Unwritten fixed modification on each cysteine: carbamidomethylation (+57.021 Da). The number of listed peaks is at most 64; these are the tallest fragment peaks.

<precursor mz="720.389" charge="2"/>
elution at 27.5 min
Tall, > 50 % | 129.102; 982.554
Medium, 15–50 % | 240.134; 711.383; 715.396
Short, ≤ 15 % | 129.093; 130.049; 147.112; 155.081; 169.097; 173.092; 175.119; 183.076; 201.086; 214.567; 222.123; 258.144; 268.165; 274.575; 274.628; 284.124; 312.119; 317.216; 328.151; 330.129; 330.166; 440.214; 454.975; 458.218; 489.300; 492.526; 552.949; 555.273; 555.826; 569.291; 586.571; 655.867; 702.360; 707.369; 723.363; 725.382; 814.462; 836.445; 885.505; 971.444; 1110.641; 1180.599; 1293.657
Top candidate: EAEKPAVPETAGIK
Estimated probability: 99%
Runners-up: n/a
Modifications: none; Explained intensity: 91%; Species: Homo sapiens; Neutral mass: 1438.763 Da
Ions assigned: y10 = 982.554, y1-18 = 129.102, y7 = 715.396, int EK-18 = 240.134, prec-18^2+ = 711.383, y11^2+ = 555.826, b2 = 201.086, b2-18 = 183.076, b3 = 330.129, y5 = 489.300, b7-18 = 707.369, y8 = 814.462, y9 = 885.505, int PETAGI = 569.291, a2 = 173.092, y1 = 147.112, y3 = 317.216, int EK = 258.144, b3-18 = 312.119, b7 = 725.382, int PAV = 268.165, y11 = 1110.641, y13^2+ = 655.867, b13 = 1293.657, int PA = 169.097, b5 = 555.273, b4 = 458.218, int PET = 328.151, b4-18 = 440.214

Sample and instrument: The sample derives from Homo sapiens. Digestion: trypsin. The peptide ions were fragmented by HCD.